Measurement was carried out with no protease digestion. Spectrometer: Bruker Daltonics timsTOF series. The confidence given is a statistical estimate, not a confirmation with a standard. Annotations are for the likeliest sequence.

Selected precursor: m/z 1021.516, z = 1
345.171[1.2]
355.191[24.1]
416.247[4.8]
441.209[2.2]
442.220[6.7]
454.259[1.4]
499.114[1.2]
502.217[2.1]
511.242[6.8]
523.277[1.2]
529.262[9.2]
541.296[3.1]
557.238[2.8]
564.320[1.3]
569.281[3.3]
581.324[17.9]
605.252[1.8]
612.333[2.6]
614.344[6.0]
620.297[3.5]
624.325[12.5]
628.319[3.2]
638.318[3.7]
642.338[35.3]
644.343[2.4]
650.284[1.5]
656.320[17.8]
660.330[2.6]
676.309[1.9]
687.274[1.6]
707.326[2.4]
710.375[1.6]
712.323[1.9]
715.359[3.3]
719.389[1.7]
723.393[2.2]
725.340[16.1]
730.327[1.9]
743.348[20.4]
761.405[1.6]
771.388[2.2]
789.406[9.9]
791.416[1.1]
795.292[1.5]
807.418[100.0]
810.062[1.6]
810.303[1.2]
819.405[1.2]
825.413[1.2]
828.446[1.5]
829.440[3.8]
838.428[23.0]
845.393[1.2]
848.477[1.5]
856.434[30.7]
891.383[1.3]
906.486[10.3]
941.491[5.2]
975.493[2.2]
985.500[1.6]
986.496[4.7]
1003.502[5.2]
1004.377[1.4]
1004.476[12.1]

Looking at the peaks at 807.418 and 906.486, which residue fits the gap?
The gap amounts to 99.068; the matching residue is valine (V) at residue mass 99.068.

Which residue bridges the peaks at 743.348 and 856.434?
The gap amounts to 113.086; the matching residue is leucine or isoleucine (L/I) at residue mass 113.084.

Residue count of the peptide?
A total of 9 residues.

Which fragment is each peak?
345.171 -> internal EKS | 355.191 -> internal PEK | 416.247 -> internal KSSL | 442.220 -> internal PEKS | 454.259 -> internal VPEK | 529.262 -> internal PEKSS | 581.324 -> y5 | 628.319 -> a6 | 642.338 -> internal PEKSSL | 656.320 -> b6 | 715.359 -> a7 | 725.340 -> b7-H2O | 743.348 -> b7 | 789.406 -> y7-H2O | 807.418 -> y7 | 828.446 -> a8 | 838.428 -> b8-H2O | 856.434 -> b8 | 906.486 -> y8 | 1003.502 -> p-H2O | 1004.476 -> p-NH3

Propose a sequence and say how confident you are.
DVPEKSSLF
How sure: 99%